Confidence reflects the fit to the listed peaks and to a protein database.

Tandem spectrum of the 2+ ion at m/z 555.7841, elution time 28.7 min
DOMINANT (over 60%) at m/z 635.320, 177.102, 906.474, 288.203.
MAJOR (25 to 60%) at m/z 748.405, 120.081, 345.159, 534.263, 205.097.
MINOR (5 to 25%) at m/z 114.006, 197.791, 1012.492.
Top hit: GFSAITMDIR
Confidence in the match: 99%
Molecular formula: C48H79N13O15S
Calculated mass: 1109.5539 Da
Mass error: -0.3 ppm
From protein: Uroporphyrinogen decarboxylase (URO-D) domain-containing protein (CPZ25_017860, A0A4P9CBX7)
Labelled peaks:
  288.203 y2
  635.320 y5
  748.405 y6
  906.474 y8
  205.097 b2
  345.159 b4-H2O
  177.102 a2
  120.081 Imm-F

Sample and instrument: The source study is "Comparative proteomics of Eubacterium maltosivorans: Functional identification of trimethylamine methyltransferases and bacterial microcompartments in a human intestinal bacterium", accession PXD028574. The sample was taken from Eubacterium maltosivorans. Recorded for this sample: material: cells; medium: basal medium with 2.5 g/L peptone and 2.5 g/L yeast extract; treatment: carnitine; dose: 20 mM; time: late exponential phase. The proteins had been digested by trypsin. Mass spectrometer: Orbitrap Exploris 480. Fragmentation method: HCD.